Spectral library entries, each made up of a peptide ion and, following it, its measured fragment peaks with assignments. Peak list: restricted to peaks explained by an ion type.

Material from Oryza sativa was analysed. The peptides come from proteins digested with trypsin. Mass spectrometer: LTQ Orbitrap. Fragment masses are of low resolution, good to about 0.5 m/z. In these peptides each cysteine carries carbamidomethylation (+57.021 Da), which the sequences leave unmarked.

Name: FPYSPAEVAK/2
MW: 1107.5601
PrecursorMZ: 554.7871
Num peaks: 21
217.1 6 a2
245.1 10 b2
307.7 7 y6^2+
317.3 3 y3
408.1 7 b3
432.9 2 y8^2+
472.3 10 y9-18^2+
481.5 100 y9^2+
495.2 10 b4
614.4 38 y6
615.4 11 y6 13C
683.4 3 y7-18
701.4 38 y7
702.5 14 y7 13C
792.5 3 b7
846.4 2 y8-18
864.4 73 y8
865.5 17 y8 13C
891.4 3 b8
961.5 8 y9
962.4 5 b9
Est. probability: 0.99

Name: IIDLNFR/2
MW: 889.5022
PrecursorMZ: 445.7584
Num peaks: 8
199.1 10 a2
322.2 2 y2
342.2 4 b3
549.4 5 y4
550.4 2 y4 13C
664.4 100 y5
665.5 3 y5 13C
777.5 4 y6
Est. probability: 0.99

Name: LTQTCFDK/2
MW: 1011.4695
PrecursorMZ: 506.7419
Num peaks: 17
187.2 4 a2
215.2 10 b2
325.0 2 b3-18
390.9 16 y6-18^2+
399.7 17 y6^2+
409.3 3 y3
444.2 1 b4
450.2 5 y7^2+
497.7 100 precursor-18^2+
569.1 4 y4
670.2 22 y5
780.2 6 y6-18
798.3 62 y6
799.4 2 y6 13C
866.3 5 b7
881.3 2 y7-18
899.4 11 y7
Est. probability: 0.99